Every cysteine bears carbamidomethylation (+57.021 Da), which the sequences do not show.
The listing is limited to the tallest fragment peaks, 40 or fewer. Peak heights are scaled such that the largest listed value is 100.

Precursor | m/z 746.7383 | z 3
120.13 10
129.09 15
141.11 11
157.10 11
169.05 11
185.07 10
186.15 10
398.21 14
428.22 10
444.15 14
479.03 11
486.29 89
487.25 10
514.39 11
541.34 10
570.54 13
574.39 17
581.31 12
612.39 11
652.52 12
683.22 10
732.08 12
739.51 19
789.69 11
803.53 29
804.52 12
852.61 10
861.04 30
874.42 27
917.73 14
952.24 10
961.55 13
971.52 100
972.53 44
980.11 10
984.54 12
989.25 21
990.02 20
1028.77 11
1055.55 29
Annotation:
129.09 y1-H2O
169.05 b2-NH3
428.22 b4
486.29 y10^2+
541.34 b5
574.39 y6
612.39 b6
683.22 b14^2+
803.53 y8
804.52 y8 M+1
874.42 y9
971.52 y10
972.53 y10 M+1
984.54 b10
1055.55 b11
Rank 1: GKEILAN[Deamidated]SGLAIVPANDLGDAAK 90%
Molecular formula: C97H164N26O34; Precursor error: +1.2 ppm; Share of listed intensity explained: 56%; Bonds covered: 9 of 22; Residues the ladder does not order: G1-I4, N7-L10, I12-V13, N16-D17, L18-K23

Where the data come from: Organisms in this study: Rhizobium sp. Leaf68 and Sphingomonas sp. Leaf257. Peptides were produced with trypsin as the protease. Setup: Orbitrap Fusion, HCD. MS2 resolution: low (0.5 m/z tolerance).